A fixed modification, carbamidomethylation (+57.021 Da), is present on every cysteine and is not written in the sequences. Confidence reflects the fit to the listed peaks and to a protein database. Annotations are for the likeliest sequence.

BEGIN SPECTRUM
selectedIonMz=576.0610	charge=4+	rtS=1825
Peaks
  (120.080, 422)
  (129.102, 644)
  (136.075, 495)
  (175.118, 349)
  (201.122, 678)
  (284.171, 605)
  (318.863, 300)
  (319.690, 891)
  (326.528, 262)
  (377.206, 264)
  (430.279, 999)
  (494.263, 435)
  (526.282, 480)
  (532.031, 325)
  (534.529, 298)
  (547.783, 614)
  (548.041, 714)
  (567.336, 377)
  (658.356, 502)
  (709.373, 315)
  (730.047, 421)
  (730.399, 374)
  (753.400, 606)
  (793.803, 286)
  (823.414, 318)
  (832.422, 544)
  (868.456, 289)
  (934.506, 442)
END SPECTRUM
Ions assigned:
175.12  y1 +R
430.28  y4 +ALA
567.34  y5 +H
284.17  y5²⁺
319.69  y6²⁺ +A
753.40  y7 +D
377.21  y7²⁺
658.36  y18³⁺
730.05  y21³⁺ +SGA
201.12  b2 +LS
832.42  b16²⁺
709.37  b14-H2O²⁺
823.41  b16-H2O²⁺
Call: LSGAHVRPVLM(ox)NSGLDAHALAR, probability 90%
Precursor mass error: -1.0 ppm | Bonds covered: 8 of 21 | Protein: EHS-1 (ehs-1, Q9BIF4) | Position in protein: 180-201 | Neutral mass: 2300.215 Da

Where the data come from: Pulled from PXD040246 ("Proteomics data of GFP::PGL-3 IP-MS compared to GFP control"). organism=Caenorhabditis elegans. Embryo extracts incubated with GFP-Trap beads, washed, boiled in SDS buffer, SDS-PAGE and in-gel digestion; nanoLC (C18, 73-min gradient) on Orbitrap Exploris 480 with FAIMS Pro (CV -45/-65), DDA, label-free quantification. Sample conditions: material: embryos; treatment: heat stress (26 °C); extract: GFP-Trap immunoprecipitation. The proteins had been digested by trypsin. Mass spectrometer Orbitrap Exploris 480, fragmentation HCD.